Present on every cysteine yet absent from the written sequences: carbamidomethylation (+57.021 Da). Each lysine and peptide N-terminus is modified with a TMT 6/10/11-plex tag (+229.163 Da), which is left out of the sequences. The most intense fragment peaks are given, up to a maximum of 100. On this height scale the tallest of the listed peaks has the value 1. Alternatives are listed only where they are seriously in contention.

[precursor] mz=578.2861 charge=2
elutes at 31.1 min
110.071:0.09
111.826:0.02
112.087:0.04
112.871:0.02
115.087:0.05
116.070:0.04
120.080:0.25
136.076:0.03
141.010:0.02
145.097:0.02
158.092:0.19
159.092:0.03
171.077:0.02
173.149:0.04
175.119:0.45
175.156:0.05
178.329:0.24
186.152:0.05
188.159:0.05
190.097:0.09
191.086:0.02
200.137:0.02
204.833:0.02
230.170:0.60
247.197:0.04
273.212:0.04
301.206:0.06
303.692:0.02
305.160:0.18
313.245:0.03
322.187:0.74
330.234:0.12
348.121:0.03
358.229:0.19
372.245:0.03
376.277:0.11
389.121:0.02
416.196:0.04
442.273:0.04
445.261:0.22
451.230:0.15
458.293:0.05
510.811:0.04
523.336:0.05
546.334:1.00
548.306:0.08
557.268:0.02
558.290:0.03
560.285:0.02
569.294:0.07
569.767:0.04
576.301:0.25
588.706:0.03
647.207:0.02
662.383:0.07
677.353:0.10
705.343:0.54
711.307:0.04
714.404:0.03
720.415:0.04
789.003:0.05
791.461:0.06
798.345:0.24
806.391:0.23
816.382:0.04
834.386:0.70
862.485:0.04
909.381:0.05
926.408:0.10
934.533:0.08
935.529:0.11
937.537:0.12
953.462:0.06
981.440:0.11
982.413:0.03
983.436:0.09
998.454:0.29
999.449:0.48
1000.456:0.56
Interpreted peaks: 175.12 -> y(1)+ +R, 322.19 -> y(2)+ +F, 451.23 -> y(3)+ +E, 711.31 -> y(5)+ +ME, 798.35 -> y(6)+ +S, 358.23 -> b(1)+ +Q, 445.26 -> b(2)+ +S, 576.30 -> b(3)+ +M, 705.34 -> b(4)+ +E, 834.39 -> b(5)+ +E, 158.09 -> y(1)-NH3+, 305.16 -> y(2)-NH3+, 558.29 -> b(3)-H2O+, 816.38 -> b(5)-H2O+, 330.23 -> a(1)+, 548.31 -> a(3)+, 677.35 -> a(4)+, 806.39 -> a(5)+, 348.12 -> int. SME, 112.09 -> imm R-NH3, 120.08 -> imm F, 230.17 -> whole tag
Putative peptide: QSMEEFR
Posterior probability: 0.99
Other possibilities: none close
Modifications: only the fixed ones
Elemental formula: C46[13C]4H79N12[15N]O16S
Calculated mass: 1154.5593 Da
Precursor mass error: -1.4 ppm
Share of listed intensity explained: 52%
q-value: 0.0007
From protein: Integrator complex subunit 7 (INTS7, Q9NVH2)
Position in protein: 673-679
Residues the ladder does not order: none

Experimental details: The material is from Homo sapiens. Conditions of this sample: material: cultured cells. For digestion, trypsin was used. Recorded with HCD fragmentation (instrument: Orbitrap Fusion Lumos).